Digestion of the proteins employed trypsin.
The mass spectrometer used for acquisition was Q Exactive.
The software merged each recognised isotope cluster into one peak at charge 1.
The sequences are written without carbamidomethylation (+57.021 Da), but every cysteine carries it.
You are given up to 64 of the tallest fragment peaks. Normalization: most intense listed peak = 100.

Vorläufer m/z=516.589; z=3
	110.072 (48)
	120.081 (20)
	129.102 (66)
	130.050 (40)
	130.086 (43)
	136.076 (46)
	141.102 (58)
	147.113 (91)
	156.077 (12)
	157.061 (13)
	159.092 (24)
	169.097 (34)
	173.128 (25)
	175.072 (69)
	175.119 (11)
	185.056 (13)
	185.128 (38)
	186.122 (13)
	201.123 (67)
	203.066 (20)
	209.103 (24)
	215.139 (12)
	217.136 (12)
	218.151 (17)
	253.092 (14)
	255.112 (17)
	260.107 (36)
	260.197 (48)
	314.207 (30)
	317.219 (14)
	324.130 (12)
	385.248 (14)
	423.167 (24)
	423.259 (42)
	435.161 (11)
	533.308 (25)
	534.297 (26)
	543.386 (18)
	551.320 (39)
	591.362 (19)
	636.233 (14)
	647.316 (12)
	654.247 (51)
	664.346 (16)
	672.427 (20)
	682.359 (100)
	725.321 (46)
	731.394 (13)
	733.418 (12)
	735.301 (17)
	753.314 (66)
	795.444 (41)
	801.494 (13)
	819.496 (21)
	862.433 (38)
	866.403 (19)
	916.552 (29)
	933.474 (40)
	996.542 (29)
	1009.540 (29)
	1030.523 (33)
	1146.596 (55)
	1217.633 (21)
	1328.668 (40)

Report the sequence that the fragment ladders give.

The 3+ precursor ion, m/z 516.589, has neutral mass 1546.745 Da.

From a start of water plus a proton (19.018), the y ions read from the C-terminal end:
y1 147.113: +128.095 = K
y2 260.197: +113.084 = L/I
y3 423.259: +163.062 = Y
y4 551.320: +128.061 = Q
y5 682.359: +131.039 = M
y6 795.444: +113.085 = L/I
y8 1009.540: +214.096 = maybe D + V; order not shown
y9 1146.596: +137.056 = H
y10 1217.633: +71.037 = A
Delta (MH+ - last y): 330.12 = unidentified residues

b ladder, read from the N-terminal end, beginning with a proton (1.007):
b2 203.066: +202.059 = maybe A + M, or D + S; order not shown
b? 654.247: +451.181 = unidentified residues
b? 753.314: +99.067 = V
b? 866.403: +113.089 = L/I

Given the precursor mass, the b ion at 203.066 and the y ion at 1217.633 break bonds that are 128.06 apart: Q
Given the precursor mass, the b ion at 654.247 and the y ion at 1009.540 break bonds that are 115.03 apart: D

Combined: (202.059 Da)QAHDVLMQYLK. These steps give only the mass of each gap. L = Leu or Ile.

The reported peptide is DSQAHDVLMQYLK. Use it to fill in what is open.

DS accounts for the 202.059 gap (calc. 202.059).
Peptide mass: 1546.745 Da (calculated).

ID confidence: almost certain
Fragment annotation: 110.07 is H immonium | 129.10 is y1-H2O+ | 130.09 is y1-NH3+ | 136.08 is Y immonium | 147.11 is y1+ | 175.07 is a2+ | 185.06 is b2-H2O+ | 203.07 is b2+ | 209.10 is int. AH | 253.09 is int. HD | 260.11 is int. MQ | 260.20 is y2+ | 324.13 is int. AHD | 423.17 is int. MQY | 423.26 is y3+ | 533.31 is y4-H2O+ | 534.30 is y4-NH3+ | 551.32 is y4+ | 636.23 is b6-H2O+ | 654.25 is b6+ | 664.35 is y11-H2O++ | 682.36 is y5+ | 725.32 is a7+ | 735.30 is b7-H2O+ | 753.31 is b7+ | 795.44 is y6+ | 866.40 is b8+ | 1009.54 is y8+ | 1146.60 is y9+ | 1217.63 is y10+ | 1328.67 is y11-NH3+